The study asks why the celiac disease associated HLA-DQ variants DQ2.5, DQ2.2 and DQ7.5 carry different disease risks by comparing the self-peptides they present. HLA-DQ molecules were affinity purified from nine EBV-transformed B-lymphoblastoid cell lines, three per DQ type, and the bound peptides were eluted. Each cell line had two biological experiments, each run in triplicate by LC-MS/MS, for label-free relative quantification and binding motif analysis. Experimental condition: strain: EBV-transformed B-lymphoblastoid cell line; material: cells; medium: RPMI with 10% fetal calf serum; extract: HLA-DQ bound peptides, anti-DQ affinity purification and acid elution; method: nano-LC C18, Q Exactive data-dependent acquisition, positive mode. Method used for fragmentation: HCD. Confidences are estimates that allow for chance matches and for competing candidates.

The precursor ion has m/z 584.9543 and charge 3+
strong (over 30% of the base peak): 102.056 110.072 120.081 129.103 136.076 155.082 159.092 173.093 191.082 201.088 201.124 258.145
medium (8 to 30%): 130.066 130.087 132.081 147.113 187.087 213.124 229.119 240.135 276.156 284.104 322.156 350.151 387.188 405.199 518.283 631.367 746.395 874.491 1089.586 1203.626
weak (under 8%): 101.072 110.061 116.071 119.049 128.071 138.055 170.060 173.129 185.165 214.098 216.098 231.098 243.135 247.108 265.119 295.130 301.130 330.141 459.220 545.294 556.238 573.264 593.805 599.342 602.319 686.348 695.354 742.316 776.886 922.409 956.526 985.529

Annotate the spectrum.
147.113 = y1 +K, 276.156 = y2 +E, 405.199 = y3 +E, 518.283 = y4 +L, 631.367 = y5 +I, 746.395 = y6 +D, 874.491 = y7 +K, 1089.586 = y9 +SQ, 545.294 = y9++, 1203.626 = y10 +N, 602.319 = y10++, 695.354 = y11++ +W, 776.886 = y12++ +Y, 201.088 = b2 +AE, 129.103 = y1-H2O, 130.087 = y1-NH3, 258.145 = y2-H2O, 387.188 = y3-H2O, 985.529 = y8-NH3, 593.805 = y10-NH3++, 686.348 = y11-H2O++, 173.093 = a2, 201.124 = int DI-CO, 216.098 = int SQ, 229.119 = int DI, 243.135 = int LE, 301.130 = int WN, 322.156 = int YW-CO, 330.141 = int NSQ, 350.151 = int YW, 459.220 = int SQKD, 101.072 = immonium Q, 102.056 = immonium E, 136.076 = immonium Y, 159.092 = immonium W

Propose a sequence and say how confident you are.
AEYWNSQKDILEEK (very high)

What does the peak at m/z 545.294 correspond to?
m/z 545.294 is labelled y9++, which refers to the last 9 residues (SQKDILEEK), charge 2+.

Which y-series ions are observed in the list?
y1, y2, y3, y4, y5, y6, y7, y9, y10, y11 and y12.

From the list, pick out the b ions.
b2.